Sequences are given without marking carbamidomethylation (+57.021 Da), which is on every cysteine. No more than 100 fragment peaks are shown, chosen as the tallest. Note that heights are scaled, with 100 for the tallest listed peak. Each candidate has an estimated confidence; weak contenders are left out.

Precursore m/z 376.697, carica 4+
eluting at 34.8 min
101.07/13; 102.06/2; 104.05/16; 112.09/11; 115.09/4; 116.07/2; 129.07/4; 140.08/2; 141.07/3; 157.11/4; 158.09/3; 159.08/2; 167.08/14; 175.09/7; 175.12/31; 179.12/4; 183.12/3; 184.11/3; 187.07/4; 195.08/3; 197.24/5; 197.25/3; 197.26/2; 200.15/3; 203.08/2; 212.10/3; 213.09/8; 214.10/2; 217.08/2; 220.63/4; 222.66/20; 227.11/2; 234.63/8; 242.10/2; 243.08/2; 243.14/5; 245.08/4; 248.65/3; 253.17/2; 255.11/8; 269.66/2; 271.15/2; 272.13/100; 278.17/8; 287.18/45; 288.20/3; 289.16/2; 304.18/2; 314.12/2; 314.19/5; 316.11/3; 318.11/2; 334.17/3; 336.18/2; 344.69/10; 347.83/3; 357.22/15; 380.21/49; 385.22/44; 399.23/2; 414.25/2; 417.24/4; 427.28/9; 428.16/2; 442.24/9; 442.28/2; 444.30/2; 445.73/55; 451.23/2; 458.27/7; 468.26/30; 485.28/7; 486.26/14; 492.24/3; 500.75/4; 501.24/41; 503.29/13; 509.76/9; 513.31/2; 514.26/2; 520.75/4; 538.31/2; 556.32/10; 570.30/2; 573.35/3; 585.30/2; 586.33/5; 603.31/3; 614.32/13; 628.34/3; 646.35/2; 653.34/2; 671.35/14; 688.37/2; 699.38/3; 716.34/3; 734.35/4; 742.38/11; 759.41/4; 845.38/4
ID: RDLTQMADELRR [99%]
Chemical formula: C60H106N22O21S
Theoretical neutral mass: 1502.7624 Da
Cleavages seen: 9 of 11
Organism: Homo sapiens
Residues whose order the peaks leave open: R1-D2, L10-R11
Explained peaks: {"175.12": "y1", "444.30": "y3", "222.66": "y3(2+)", "573.35": "y4", "287.18": "y4(2+)", "688.37": "y5", "344.69": "y5(2+)", "759.41": "y6", "380.21": "y6(2+)", "445.73": "y7(2+)", "509.76": "y8(2+)", "272.13": "b2", "385.22": "b3", "486.26": "b4", "614.32": "b5", "157.11": "y1-H2O", "158.09": "y1-NH3", "314.19": "y2-NH3", "427.28": "y3-NH3", "556.32": "y4-NH3", "278.17": "y4-H2O(2+)", "671.35": "y5-NH3", "336.18": "y5-NH3(2+)", "742.38": "y6-NH3", "500.75": "y8-H2O(2+)", "501.24": "y8-NH3(2+)", "255.11": "b2-NH3", "184.11": "b3-H2O(2+)", "468.26": "b4-H2O", "234.63": "b4-H2O(2+)", "357.22": "a3", "458.27": "a4", "586.33": "a5", "159.08": "internal AD-CO", "175.09": "internal MA-CO", "187.07": "internal AD", "203.08": "internal MA", "217.08": "internal DE-CO", "245.08": "internal DE", "316.11": "internal ADE", "318.11": "internal MAD", "399.23": "internal ELR", "514.26": "internal DELR", "101.07": "imm. Q", "102.06": "imm. E", "104.05": "imm. M", "112.09": "imm. R-NH3"}

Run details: The sample material stems from Homo sapiens. Recorded for this sample: strain: HEK293; material: cells; extract: total proteome; method: SILAC labelling; fraction: 06. Proteins were cut into peptides with trypsin. Fragmentation was carried out by HCD.